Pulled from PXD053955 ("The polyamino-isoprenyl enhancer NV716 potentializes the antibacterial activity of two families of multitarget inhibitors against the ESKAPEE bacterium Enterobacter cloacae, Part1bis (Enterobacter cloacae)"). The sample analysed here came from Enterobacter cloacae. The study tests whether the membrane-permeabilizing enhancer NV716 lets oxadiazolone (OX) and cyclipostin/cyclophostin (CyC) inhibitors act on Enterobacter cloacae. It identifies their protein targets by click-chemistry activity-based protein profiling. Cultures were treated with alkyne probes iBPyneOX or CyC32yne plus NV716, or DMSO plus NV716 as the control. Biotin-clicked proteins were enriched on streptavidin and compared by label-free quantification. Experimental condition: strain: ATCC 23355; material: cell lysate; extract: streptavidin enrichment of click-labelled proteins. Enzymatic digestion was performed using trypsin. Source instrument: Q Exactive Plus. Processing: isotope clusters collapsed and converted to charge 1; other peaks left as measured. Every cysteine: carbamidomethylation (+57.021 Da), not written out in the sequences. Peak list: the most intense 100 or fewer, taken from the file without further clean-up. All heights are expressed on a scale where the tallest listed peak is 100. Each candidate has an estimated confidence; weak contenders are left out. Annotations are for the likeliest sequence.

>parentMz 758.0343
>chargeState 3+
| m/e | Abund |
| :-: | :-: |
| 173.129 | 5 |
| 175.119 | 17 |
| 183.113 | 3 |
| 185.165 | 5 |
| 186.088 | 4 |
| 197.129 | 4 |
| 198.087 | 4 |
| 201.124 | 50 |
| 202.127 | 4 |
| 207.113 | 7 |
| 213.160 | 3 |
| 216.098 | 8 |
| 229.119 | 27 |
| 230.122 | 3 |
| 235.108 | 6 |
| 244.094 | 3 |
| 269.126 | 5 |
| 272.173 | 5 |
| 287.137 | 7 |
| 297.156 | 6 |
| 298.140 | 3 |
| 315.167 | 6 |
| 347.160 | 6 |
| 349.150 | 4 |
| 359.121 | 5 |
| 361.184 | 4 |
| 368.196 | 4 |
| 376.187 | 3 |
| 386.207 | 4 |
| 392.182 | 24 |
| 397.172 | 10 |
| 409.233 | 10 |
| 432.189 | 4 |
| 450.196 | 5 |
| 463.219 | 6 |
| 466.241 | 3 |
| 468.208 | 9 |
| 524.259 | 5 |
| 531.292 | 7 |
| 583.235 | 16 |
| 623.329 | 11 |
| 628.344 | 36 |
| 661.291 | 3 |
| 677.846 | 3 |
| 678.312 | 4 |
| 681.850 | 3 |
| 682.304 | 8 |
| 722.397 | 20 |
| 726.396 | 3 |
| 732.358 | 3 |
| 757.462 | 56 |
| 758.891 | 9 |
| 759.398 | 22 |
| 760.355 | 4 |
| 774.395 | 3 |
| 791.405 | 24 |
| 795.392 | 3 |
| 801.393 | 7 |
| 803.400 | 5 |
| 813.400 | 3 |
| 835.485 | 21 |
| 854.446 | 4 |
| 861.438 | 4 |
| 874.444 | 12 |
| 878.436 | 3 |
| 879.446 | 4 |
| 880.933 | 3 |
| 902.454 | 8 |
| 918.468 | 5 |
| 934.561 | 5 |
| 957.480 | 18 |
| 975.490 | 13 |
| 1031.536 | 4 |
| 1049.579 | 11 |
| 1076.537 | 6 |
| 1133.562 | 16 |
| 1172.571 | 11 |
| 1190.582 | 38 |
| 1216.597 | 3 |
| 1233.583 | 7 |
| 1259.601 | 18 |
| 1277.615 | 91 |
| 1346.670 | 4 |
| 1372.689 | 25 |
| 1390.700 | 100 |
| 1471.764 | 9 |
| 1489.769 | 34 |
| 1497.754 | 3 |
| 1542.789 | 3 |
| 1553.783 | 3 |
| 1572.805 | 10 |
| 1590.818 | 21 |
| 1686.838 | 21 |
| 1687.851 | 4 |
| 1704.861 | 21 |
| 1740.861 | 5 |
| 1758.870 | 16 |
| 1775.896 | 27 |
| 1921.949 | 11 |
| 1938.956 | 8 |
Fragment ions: no ion series assigned
Plausible peptides: no peptide assigned
Precursor neutral mass: 2271.081 Da